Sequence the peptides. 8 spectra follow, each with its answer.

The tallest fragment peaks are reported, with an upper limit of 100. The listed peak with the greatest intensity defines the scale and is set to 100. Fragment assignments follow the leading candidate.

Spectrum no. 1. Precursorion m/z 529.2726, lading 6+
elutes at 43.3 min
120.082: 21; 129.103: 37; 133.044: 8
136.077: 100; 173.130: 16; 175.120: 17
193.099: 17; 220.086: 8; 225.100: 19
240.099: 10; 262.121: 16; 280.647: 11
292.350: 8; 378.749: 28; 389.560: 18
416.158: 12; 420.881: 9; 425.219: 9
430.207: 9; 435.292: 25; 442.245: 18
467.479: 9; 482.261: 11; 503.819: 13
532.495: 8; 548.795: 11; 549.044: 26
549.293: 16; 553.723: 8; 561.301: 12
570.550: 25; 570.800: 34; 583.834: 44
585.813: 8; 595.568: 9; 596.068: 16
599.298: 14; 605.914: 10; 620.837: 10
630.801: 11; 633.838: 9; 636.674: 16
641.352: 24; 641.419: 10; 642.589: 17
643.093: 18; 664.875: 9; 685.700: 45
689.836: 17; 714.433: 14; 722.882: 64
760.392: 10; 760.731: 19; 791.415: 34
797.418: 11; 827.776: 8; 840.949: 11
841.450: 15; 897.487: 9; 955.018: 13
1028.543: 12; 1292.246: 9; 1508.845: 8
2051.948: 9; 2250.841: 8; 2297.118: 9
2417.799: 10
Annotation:
175.120 y1 +R
378.749 y7++
435.292 y8++ +L
503.819 y9++ +H
583.834 y10++ +C[+57.0215]
389.560 y10+++
641.352 y11++ +D
722.882 y12++ +Y
482.261 y12+++
791.415 y13++ +H
840.949 y14++ +V
897.487 y15++ +I
636.674 y16+++ +N
685.700 y17+++ +F
760.392 y19+++ +SH
442.245 b4
425.219 b4-NH3
225.100 int(SH)
262.121 int(FN)
416.158 int(HYD)
120.082 imm. F
133.044 imm. C(cam)
136.077 imm. Y
760.731 y19+++ isotope
841.450 y14++ isotope
Putative IDs:
* KQQGYSTVSHFNIVHYDC[+57.0215]HLAAVRLAR 0.99
Molecular formula: C140H216N44O39S | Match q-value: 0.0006

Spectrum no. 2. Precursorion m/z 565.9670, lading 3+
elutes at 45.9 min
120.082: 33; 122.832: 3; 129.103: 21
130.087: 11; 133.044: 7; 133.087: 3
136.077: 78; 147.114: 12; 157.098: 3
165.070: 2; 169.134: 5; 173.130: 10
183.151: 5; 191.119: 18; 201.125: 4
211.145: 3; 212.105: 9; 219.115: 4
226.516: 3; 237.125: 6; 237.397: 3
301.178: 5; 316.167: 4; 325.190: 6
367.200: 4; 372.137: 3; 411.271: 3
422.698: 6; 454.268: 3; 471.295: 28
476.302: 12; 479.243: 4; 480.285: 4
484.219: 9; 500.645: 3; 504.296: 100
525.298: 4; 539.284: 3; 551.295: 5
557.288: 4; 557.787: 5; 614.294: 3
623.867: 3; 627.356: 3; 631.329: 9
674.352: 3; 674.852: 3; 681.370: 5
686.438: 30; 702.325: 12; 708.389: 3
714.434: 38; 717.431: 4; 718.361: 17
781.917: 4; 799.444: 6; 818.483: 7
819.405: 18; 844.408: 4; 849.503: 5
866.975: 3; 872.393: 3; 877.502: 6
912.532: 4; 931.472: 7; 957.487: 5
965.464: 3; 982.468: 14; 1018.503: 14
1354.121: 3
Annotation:
147.114 y1 +K
471.295 y4 +PNI
631.329 y5 +C[+57.0215]
316.167 y5++
718.361 y6 +S
819.405 y7 +T
982.468 y8 +Y
504.296 b4
301.178 b5++ +P
714.434 b6 +I
877.502 b7 +Y
129.103 y1-H2O
130.087 y1-NH3
454.268 y4-NH3
614.294 y5-NH3
476.302 a4
686.438 a6
849.503 a7
173.130 int(LS-CO)
183.151 int(PI-CO)
201.125 int(LS)
211.145 int(PI)
212.105 int(PN)
325.190 int(PNI)
372.137 int(C[+57.0215]PN)
120.082 imm. F
133.044 imm. C(cam)
136.077 imm. Y
Putative IDs:
* RLSFPIYTSC[+57.0215]PNIK 0.99
Molecular formula: C77H122N20O21S | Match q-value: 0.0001

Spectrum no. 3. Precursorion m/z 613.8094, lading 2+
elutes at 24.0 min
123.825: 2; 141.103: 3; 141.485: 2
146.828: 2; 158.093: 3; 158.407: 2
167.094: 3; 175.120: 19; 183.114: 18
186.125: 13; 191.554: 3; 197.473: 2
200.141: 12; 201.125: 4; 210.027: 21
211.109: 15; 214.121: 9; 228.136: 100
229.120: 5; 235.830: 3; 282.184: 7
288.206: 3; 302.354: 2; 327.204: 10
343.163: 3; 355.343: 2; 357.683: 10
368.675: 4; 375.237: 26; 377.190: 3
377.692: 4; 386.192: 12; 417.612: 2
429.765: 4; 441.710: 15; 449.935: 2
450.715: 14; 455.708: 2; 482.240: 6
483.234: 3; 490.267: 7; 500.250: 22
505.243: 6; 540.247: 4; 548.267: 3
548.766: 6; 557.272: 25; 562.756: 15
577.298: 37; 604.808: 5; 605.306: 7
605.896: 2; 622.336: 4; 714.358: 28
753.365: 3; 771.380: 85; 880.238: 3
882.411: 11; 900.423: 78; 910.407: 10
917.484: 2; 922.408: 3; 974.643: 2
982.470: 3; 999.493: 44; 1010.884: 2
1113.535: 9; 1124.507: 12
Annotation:
175.120 y1 +R
288.206 y2 +L
375.237 y3 +S
490.267 y4 +D
577.298 y5 +S
714.358 y6 +H
357.683 y6++
771.380 y7 +G
386.192 y7++
900.423 y8 +E
450.715 y8++
999.493 y9 +V
500.250 y9++
1113.535 y10 +N
557.272 y10++
228.136 b2 +LN
327.204 b3 +V
158.093 y1-NH3
753.365 y7-H2O
377.190 y7-H2O++
882.411 y8-H2O
441.710 y8-H2O++
982.470 y9-NH3
548.267 y10-H2O++
211.109 b2-NH3
200.141 a2
604.808 precursor-H2O++
605.306 precursor-NH3++
183.114 int(SL-H2O)
186.125 int(NV-CO)
201.125 int(SL)
214.121 int(NV)
229.120 int(VE)
343.163 int(NVE)
Putative IDs:
* LNVEGHSDSLR 0.99
Molecular formula: C50H83N17O19 | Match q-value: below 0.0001

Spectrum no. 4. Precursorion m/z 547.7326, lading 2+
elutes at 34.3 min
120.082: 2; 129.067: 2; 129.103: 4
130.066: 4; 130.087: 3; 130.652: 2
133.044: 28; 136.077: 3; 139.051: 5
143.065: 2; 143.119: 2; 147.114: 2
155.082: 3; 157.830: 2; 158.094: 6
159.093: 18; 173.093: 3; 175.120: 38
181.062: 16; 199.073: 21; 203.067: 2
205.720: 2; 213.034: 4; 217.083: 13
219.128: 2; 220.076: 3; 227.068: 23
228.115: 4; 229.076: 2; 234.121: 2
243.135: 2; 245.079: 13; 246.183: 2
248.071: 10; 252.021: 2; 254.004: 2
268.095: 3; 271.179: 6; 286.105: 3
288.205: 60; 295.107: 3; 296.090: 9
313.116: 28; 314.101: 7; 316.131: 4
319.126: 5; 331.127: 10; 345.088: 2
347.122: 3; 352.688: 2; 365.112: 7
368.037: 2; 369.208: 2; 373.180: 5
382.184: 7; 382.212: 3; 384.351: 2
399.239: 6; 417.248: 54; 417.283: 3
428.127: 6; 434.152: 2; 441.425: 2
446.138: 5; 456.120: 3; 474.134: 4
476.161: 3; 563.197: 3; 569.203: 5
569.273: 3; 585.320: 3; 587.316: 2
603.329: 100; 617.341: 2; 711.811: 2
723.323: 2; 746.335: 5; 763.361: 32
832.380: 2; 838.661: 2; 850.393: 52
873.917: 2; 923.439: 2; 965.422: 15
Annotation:
175.120 y1 +R
288.205 y2 +L
417.248 y3 +E
603.329 y4 +W
763.361 y5 +C[+57.0215]
382.184 y5++
850.393 y6 +S
965.422 y7 +D
245.079 b2 +ED
158.094 y1-NH3
271.179 y2-NH3
399.239 y3-H2O
585.320 y4-H2O
746.335 y5-NH3
373.180 y5-H2O++
832.380 y6-H2O
227.068 b2-H2O
314.101 b3-H2O
474.134 b4-H2O
217.083 a2
203.067 int(DS)
220.076 int(SC[+57.0215]-CO)
243.135 int(EL)
248.071 int(SC[+57.0215])
316.131 int(WE)
319.126 int(C[+57.0215]W-CO)
347.122 int(C[+57.0215]W)
434.152 int(SC[+57.0215]W)
476.161 int(C[+57.0215]WE)
563.197 int(SC[+57.0215]WE)
133.044 imm. C(cam)
159.093 imm. W
Putative IDs:
* EDSC[+57.0215]WELR 0.99
Molecular formula: C45H67N13O17S | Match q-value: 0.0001

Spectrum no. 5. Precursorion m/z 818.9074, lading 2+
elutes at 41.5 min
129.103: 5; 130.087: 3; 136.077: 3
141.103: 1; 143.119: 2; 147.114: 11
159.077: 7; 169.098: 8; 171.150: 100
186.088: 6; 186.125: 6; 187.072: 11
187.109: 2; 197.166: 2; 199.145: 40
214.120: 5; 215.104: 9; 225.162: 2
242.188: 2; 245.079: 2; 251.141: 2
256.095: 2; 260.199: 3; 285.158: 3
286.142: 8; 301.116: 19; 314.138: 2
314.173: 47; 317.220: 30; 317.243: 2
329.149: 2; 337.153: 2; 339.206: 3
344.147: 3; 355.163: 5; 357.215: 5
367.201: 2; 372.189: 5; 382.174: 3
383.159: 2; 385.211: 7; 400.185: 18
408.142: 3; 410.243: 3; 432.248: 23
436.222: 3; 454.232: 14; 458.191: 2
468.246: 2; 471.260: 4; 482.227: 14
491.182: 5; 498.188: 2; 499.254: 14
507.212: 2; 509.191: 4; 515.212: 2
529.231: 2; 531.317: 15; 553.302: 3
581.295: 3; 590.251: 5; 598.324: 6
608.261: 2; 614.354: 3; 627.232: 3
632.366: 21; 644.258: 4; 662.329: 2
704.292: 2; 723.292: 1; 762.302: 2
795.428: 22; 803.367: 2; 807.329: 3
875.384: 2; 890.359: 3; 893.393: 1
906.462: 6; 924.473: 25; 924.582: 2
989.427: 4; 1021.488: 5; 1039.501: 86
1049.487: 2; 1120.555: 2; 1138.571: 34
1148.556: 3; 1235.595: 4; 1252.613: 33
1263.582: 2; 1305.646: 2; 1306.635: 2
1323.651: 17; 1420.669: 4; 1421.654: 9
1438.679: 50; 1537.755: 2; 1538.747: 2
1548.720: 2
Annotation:
147.114 y1 +K
260.199 y2 +L
317.220 y3 +G
432.248 y4 +D
531.317 y5 +V
632.366 y6 +T
795.428 y7 +Y
924.473 y8 +E
1039.501 y9 +D
1138.571 y10 +V
1252.613 y11 +N
1323.651 y12 +A
662.329 y12++
1438.679 y13 +D
1537.755 y14 +V
199.145 b2 +VV
314.173 b3 +D
385.211 b4 +A
499.254 b5 +N
598.324 b6 +V
129.103 y1-H2O
130.087 y1-NH3
242.188 y2-H2O
614.354 y6-H2O
906.462 y8-H2O
454.232 y8-NH3++
1021.488 y9-H2O
1120.555 y10-H2O
1235.595 y11-NH3
1305.646 y12-H2O
1306.635 y12-NH3
1420.669 y13-H2O
1421.654 y13-NH3
367.201 b4-H2O
482.227 b5-NH3
581.295 b6-NH3
171.150 a2
357.215 a4
471.260 a5
159.077 int(DA-CO)
186.088 int(AN)
186.125 int(NV-CO)
187.072 int(DA)
187.109 int(VD-CO)
214.120 int(NV)
215.104 int(VD)
245.079 int(DE)
285.158 int(ANV)
286.142 int(VDA)
301.116 int(DAN)
329.149 int(NVD)
344.147 int(VDE)
400.185 int(VDAN)
408.142 int(DEY)
458.191 int(NVDE)
507.212 int(VDEY)
509.191 int(DEYT)
136.077 imm. Y
1538.747 y14 isotope
Putative IDs:
* VVDANVDEYTVDGLK 0.99
Molecular formula: C71H113N17O27 | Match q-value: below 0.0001

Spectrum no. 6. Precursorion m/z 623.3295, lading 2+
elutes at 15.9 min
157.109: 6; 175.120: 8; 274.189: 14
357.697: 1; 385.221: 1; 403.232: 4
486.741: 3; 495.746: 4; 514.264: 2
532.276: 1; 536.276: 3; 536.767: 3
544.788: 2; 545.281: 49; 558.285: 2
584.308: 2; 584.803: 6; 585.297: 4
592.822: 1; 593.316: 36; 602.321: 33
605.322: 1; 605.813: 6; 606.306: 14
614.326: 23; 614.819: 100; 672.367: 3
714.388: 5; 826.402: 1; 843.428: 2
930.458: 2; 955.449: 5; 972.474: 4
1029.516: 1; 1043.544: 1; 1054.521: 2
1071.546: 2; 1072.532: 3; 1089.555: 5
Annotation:
175.120 y1 +R
274.189 y2 +V
403.232 y3 +E
532.276 y4 +E
1089.555 y10
545.281 y10++
558.285 b6
714.388 b7 +R
357.697 b7++
843.428 b8 +E
972.474 b9 +E
486.741 b9++
1071.546 b10 +V
536.276 b10++
157.109 y1-H2O
385.221 y3-H2O
514.264 y4-H2O
1072.532 y10-NH3
536.767 y10-NH3++
826.402 b8-NH3
955.449 b9-NH3
1054.521 b10-NH3
1043.544 a10
614.326 precursor-H2O++
614.819 precursor-NH3++
Putative IDs:
* RGAAAMREEVR 0.99
Molecular formula: C49H88N20O16S | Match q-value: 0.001

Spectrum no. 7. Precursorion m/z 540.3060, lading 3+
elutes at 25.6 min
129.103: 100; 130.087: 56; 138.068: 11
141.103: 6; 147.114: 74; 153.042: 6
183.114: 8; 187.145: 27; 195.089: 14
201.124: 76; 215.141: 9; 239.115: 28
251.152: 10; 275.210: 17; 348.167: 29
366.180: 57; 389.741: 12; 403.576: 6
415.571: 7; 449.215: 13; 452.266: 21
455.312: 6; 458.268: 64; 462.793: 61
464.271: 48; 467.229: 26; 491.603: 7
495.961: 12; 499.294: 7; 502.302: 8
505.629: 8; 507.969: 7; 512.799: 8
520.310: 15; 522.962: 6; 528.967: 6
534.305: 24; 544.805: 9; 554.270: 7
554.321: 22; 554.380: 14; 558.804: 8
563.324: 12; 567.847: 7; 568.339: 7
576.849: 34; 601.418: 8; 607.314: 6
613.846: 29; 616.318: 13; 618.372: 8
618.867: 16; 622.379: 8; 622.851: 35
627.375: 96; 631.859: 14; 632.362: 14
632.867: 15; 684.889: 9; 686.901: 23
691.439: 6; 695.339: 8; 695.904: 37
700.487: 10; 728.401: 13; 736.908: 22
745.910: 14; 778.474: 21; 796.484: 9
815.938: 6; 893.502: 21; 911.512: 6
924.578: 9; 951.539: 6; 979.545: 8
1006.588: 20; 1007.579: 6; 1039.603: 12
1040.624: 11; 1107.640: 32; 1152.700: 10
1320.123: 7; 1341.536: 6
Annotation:
147.114 y1 +K
275.210 y2 +K
601.418 y5 +RGI
700.487 y6 +V
924.578 y8 +SH
462.793 y8++
1039.603 y9 +D
520.310 y9++
1152.700 y10 +L
576.849 y10++
627.375 y11++ +T
695.904 y12++ +H
464.271 y12+++
366.180 b3 +DLH
467.229 b4 +T
695.339 b6 +LD
616.318 b11++
736.908 b13++ +IK
129.103 y1-H2O
130.087 y1-NH3
567.847 y10-H2O++
568.339 y10-NH3++
618.372 y11-H2O++
618.867 y11-NH3++
686.901 y12-H2O++
449.215 b4-H2O
607.314 b11-H2O++
728.401 b13-NH3++
201.124 a2
534.305 precursor-H2O+++
187.145 int(TL-CO)
215.141 int(TL)
239.115 int(HT)
251.152 int(LH)
455.312 int(RGIK)
Putative IDs:
* DLHTLDSHVRGIKK 0.99
Molecular formula: C70H119N23O21 | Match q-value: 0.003

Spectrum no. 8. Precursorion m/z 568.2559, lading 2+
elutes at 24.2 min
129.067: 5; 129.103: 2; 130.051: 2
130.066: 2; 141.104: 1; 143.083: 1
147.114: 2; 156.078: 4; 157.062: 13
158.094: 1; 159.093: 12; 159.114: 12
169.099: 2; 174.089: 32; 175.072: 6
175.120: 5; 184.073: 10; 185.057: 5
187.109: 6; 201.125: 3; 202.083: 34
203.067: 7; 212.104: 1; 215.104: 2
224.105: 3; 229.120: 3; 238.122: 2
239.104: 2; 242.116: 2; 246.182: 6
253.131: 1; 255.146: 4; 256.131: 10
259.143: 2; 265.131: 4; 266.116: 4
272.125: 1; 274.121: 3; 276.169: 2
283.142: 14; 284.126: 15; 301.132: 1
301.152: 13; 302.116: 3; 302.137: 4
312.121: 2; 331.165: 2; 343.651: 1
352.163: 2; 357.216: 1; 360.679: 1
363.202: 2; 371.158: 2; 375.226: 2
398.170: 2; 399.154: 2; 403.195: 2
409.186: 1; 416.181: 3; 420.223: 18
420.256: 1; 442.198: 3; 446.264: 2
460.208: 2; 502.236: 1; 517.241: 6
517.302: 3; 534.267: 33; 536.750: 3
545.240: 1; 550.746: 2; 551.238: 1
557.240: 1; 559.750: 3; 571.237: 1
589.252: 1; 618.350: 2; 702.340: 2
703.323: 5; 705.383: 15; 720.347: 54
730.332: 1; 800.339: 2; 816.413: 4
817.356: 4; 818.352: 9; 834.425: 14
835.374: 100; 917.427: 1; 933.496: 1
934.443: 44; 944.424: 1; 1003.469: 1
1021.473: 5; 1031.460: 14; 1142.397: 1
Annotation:
175.120 y1 +R
276.169 y2 +T
363.202 y3 +S
420.223 y4 +G
534.267 y5 +N
720.347 y6 +W
360.679 y6++
835.374 y7 +D
934.443 y8 +V
1021.473 y9 +S
202.083 b2 +NS
301.152 b3 +V
416.181 b4 +D
158.094 y1-NH3
259.143 y2-NH3
403.195 y4-NH3
517.241 y5-NH3
702.340 y6-H2O
703.323 y6-NH3
352.163 y6-NH3++
818.352 y7-NH3
409.186 y7-H2O++
1003.469 y9-H2O
502.236 y9-H2O++
184.073 b2-H2O
185.057 b2-NH3
283.142 b3-H2O
284.126 b3-NH3
398.170 b4-H2O
399.154 b4-NH3
174.089 a2
559.750 precursor-NH3++
159.114 int(SV-CO)
169.099 int(SV-H2O)
187.109 int(SV)
215.104 int(VD)
274.121 int(DW-CO)
301.132 int(WN)
302.116 int(DW)
302.137 int(SVD)
159.093 imm. W
Putative IDs:
* NSVDWNGSTR 0.90
Molecular formula: C46H70N16O18 | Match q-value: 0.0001

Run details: Protease used: trypsin. Instrument: Orbitrap Exploris 480; fragmentation: HCD.